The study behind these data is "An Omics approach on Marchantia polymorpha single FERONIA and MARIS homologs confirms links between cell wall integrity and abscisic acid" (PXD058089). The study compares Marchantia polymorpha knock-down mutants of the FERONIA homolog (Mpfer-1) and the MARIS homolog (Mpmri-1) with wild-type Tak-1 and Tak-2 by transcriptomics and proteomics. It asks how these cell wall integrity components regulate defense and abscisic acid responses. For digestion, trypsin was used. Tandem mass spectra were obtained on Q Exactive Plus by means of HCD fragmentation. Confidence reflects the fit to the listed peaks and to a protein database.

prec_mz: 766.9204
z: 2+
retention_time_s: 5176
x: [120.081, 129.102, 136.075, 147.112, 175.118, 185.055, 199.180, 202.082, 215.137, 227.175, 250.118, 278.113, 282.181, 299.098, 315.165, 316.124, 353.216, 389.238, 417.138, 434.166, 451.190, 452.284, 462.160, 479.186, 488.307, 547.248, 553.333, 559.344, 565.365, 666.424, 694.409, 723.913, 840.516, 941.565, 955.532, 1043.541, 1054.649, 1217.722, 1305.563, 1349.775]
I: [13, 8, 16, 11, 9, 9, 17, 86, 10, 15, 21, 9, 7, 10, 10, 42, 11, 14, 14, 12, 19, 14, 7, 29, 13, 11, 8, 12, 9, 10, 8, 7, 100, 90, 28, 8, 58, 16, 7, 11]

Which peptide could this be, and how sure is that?
SNNYLTPALAVLEK (confidence 0.99)

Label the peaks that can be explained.
| m/z | ion |
|---|---|
| 147.112 | y1 +K |
| 389.238 | y3 +LE |
| 488.307 | y4 +V |
| 559.344 | y5 +A |
| 840.516 | y8 +PAL |
| 941.565 | y9 +T |
| 1054.649 | y10 +L |
| 202.082 | b2 +SN |
| 316.124 | b3 +N |
| 479.186 | b4 +Y |
| 129.102 | y1-H2O |
| 185.055 | b2-NH3 |
| 299.098 | b3-NH3 |
| 462.160 | b4-NH3 |
| 451.190 | a4 |
| 215.137 | internal-LT |
| 250.118 | internal-NY-CO |
| 278.113 | internal-NY |
| 282.181 | internal-PAL |
| 353.216 | internal-PALA |
| 452.284 | internal-PALAV |
| 565.365 | internal-PALAVL |
| 136.075 | immonium Y |

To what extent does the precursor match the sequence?
Against the calculated m/z of 766.9196, the error is +1.1 ppm.

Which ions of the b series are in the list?
b2, b3 and b4.

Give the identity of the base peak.
What appears at m/z 840.516 is y8, namely the last 8 residues (PALAVLEK), charge 1+.

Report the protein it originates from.
NAD(P)-binding domain-containing protein (AXG93_3810s1080, A0A176VCK8), residues 697 to 710; it is shared, with other genes numbering 1.